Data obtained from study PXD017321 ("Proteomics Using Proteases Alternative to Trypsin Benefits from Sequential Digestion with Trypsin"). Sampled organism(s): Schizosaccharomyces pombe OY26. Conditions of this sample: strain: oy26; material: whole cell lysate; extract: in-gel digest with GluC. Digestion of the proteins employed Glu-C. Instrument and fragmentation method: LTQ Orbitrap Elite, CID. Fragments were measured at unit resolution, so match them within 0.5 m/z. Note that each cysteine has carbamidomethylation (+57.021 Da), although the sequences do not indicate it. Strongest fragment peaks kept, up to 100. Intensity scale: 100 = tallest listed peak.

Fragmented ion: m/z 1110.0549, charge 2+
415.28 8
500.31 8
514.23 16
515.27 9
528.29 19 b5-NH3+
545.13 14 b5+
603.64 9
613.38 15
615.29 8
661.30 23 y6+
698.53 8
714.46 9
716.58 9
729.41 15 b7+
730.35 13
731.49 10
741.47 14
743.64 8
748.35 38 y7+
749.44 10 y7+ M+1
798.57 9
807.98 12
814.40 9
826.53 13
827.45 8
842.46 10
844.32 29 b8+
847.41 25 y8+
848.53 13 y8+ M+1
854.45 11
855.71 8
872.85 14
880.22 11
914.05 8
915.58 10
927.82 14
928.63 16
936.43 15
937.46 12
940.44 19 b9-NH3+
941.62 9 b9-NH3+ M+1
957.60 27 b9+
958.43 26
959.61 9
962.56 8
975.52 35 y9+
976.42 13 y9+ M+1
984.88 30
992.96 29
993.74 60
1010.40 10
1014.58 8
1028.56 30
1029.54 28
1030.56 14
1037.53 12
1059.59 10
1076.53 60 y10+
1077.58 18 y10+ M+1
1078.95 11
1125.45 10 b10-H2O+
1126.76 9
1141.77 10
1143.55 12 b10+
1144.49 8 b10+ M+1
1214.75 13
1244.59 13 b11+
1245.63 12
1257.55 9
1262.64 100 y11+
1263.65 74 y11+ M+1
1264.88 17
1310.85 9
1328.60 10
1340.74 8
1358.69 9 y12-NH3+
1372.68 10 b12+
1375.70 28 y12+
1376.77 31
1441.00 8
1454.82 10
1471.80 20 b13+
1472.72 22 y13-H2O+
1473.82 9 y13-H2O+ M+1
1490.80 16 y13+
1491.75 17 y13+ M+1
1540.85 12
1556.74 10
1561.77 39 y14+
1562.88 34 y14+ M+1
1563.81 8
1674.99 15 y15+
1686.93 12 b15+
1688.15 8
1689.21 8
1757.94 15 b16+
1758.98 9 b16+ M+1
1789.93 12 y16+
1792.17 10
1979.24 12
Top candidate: LQGMDIADIWTQVSKANISE (firm)
PTMs: none
Molecular formula: C96H155N25O33S
Mass error: +0.6 ppm
Matched intensity: 51%
Protein match: Vesicle-associated membrane protein-associated protein scs22 (scs22, Q10484)
Measured neutral mass: 2218.095 Da
Stretches of unproven order: L1-M4, N17-E20